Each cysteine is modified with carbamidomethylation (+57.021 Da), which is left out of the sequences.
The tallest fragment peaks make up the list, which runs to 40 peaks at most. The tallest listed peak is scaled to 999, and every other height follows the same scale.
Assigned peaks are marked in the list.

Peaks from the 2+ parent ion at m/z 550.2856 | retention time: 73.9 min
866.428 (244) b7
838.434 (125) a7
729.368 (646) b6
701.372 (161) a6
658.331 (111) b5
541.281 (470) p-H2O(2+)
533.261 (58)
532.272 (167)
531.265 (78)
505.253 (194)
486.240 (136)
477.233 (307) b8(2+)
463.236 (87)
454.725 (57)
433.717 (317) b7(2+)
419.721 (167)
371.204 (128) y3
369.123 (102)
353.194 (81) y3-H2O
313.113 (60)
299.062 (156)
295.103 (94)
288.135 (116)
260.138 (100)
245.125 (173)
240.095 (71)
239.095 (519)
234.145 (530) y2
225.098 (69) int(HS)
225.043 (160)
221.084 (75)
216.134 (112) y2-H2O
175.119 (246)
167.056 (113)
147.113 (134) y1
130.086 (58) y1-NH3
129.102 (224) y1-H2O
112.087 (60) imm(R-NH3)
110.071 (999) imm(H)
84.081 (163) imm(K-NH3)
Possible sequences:
* RVESWAHSK	99%
Modifications: none | Formula: C48H74N16O14 | Calculated mass: 1098.5570 Da | Precursor mass error: -0.4 ppm | Intensity explained: 63% | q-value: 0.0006 | Residues the ladder does not order: R1-W5

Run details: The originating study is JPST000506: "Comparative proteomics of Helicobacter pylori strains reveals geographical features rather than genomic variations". Experimental condition: organism: Helicobacter pylori. Digestion enzyme: trypsin.